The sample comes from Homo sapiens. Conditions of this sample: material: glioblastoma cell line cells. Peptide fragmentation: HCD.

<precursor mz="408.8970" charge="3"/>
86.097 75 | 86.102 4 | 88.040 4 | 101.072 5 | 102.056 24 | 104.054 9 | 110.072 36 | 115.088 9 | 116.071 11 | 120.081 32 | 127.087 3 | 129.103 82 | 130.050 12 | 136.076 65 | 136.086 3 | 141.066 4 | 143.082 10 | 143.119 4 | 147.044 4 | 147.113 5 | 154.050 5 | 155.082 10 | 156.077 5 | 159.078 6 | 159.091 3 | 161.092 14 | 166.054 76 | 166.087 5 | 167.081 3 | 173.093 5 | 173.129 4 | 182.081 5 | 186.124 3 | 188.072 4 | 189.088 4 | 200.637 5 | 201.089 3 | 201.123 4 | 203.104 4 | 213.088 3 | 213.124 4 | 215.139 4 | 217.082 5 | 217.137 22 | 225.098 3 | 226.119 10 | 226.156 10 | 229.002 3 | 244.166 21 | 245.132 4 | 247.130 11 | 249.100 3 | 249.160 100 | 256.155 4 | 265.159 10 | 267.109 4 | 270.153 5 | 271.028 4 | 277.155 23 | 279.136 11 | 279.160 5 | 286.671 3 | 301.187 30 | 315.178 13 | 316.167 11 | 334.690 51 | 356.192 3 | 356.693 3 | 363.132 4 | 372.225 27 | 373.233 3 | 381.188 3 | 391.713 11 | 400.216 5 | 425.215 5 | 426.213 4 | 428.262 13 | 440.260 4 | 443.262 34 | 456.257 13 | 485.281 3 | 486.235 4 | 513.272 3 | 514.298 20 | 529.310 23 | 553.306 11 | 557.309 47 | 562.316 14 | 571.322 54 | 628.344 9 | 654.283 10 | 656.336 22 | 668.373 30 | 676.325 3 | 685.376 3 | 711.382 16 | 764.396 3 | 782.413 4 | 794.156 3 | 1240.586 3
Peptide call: TGRLEPGAAAGPK (0.99)
Monoisotopic mass: 1223.6622 Da; Precursor error: +5.7 ppm; Explained intensity: 49%; Protein match: Membrane-associated phosphatidylinositol transfer protein 2 (PITPNM2, Q9BZ72); Location: 1337-1349
Fragment assignments:
ion	m/z
imm(L/I)	86.097
imm(E)	102.056
y1-H2O	129.103
b2-H2O	141.066
y1	147.113
b2	159.078
PGA internal	226.119
y2-H2O	226.156
y2	244.166
b5-H2O^2+	270.153
b5^2+	279.160
y3	301.187
b3	315.178
y8^2+	334.690
b7^2+	356.192
y4	372.225
b8^2+	391.713
PGAAAG internal	425.215
b4	428.262
y5	443.262
GRLE internal	456.257
y6	514.298
a5	529.310
y12-H2O^2+	553.306
b5	557.309
y12^2+	562.316
y7	571.322
y8	668.373
b7	711.382
b8	782.413